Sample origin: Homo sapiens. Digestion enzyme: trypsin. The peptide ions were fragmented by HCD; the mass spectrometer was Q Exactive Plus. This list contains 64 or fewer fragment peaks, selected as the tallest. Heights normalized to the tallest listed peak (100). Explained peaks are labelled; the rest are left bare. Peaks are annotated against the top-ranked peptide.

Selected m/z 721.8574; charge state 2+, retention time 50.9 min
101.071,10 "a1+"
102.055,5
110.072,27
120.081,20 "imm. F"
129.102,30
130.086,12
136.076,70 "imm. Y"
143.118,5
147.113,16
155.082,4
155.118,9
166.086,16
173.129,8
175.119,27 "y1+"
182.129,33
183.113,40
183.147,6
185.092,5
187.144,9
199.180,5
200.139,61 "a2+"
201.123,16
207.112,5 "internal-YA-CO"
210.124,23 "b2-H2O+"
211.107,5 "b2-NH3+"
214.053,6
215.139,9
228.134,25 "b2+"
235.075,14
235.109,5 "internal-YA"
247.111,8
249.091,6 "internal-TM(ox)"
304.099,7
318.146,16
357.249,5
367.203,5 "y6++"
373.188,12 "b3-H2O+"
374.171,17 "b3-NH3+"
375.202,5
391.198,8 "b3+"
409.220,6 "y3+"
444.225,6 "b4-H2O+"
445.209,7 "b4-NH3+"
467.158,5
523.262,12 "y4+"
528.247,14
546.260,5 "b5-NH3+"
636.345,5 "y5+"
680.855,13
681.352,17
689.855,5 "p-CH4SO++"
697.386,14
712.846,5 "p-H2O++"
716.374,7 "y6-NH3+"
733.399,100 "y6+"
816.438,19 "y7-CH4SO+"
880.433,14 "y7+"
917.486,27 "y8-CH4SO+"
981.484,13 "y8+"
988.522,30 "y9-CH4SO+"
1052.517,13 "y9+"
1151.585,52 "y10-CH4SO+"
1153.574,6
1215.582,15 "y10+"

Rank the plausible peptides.
QVYATM(ox)PINSFR
Conf.: 0.99
Could also be: none in contention

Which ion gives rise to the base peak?
m/z 733.399: y6+, the last 6 residues (PINSFR), charge 1+.